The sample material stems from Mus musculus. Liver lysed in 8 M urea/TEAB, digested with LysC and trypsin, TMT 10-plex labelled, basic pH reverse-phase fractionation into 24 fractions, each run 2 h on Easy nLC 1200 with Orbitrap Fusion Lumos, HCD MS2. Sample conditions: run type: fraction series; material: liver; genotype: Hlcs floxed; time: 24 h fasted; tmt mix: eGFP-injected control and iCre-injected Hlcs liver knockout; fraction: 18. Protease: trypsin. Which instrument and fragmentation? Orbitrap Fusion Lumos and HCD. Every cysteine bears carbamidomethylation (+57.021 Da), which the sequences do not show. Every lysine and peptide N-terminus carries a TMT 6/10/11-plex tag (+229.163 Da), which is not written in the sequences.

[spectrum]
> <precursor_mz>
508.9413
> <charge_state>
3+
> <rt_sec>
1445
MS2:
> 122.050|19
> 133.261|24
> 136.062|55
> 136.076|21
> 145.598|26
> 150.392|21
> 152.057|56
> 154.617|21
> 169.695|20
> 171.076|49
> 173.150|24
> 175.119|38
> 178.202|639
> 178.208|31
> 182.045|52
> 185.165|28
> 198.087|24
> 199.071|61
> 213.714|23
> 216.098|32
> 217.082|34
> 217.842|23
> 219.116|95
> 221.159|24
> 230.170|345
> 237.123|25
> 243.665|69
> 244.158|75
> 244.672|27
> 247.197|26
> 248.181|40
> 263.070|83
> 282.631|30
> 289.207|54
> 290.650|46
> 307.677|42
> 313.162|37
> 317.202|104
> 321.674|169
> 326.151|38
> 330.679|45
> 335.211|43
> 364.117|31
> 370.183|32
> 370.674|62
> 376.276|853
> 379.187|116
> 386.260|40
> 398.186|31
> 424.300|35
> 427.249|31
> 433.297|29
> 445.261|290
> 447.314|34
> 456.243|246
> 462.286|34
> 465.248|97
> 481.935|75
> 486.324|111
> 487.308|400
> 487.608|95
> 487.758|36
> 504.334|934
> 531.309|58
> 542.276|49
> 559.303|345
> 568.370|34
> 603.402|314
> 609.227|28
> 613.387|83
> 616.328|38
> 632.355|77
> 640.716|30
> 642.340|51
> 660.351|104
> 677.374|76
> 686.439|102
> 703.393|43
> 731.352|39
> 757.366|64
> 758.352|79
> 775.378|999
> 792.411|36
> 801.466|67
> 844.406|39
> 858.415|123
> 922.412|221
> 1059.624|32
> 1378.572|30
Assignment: SQNTDM[+15.9949]VQK - confident, 99%
Mods: oxidation on M6 | Molecular formula: C57[13C]8H111N15[15N]2O22S | Theoretical neutral mass: 1523.8019 Da | Mass error: +0.1 ppm | Share of listed intensity explained: 65% | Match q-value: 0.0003 | Order not fixed by the main ion series: none
What each peak is: 198.087 int NT-H2O, 199.071 int TD-H2O, 216.098 int NT, 217.082 int TD, 230.170 tag ion, 244.158 y2-NH3++, 263.070 int DM[+15.9949], 289.207 a1, 317.202 b1, 364.117 int TDM[+15.9949], 376.276 y1, 427.249 b2-H2O, 445.261 b2, 486.324 y2-H2O, 487.308 y2-NH3, 487.608 precursor-CH4SO+++, 504.334 y2, 531.309 a3, 542.276 b3-NH3, 559.303 b3, 603.402 y3, 632.355 a4, 642.340 b4-H2O, 660.351 b4, 686.439 y4-CH4SO, 757.366 b5-H2O, 758.352 b5-NH3, 775.378 b5, 801.466 y5-CH4SO, 858.415 b6-CH4SO, 922.412 b6